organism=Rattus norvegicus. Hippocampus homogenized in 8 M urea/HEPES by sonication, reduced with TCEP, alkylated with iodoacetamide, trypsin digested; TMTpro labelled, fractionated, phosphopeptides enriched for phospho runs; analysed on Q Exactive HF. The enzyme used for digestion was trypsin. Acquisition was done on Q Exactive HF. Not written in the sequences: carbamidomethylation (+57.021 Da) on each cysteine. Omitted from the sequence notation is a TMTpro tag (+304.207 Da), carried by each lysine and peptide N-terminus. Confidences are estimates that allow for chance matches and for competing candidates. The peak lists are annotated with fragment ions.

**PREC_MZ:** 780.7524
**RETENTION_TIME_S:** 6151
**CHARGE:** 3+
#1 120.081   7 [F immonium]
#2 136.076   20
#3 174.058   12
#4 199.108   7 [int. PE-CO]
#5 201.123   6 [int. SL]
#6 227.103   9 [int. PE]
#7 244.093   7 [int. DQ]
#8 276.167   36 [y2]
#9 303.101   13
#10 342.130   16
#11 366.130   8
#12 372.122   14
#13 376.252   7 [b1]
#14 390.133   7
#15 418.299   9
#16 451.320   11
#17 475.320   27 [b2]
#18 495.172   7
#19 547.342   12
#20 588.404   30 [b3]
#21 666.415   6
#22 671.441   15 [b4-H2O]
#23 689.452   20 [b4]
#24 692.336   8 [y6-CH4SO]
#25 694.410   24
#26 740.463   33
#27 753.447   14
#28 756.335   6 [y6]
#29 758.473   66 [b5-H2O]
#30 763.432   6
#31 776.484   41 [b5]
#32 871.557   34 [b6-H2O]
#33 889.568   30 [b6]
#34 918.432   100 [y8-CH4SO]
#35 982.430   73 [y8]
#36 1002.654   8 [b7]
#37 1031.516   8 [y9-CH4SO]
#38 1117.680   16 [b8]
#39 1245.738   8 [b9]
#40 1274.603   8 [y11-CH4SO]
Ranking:
- AVITSLLDQIPEM(ox)FADTR | 0.99
Formula: C97[13C]7H171N23[15N]2O33S; Calculated monoisotopic mass: 2339.2367 Da; Precursor error: -0.6 ppm; Bond coverage: 12 of 17; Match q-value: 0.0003; Taxon: Rattus norvegicus; Neutral mass: 2339.235 Da; Order taken from the database: P11-E12, M13-D16, T17-R18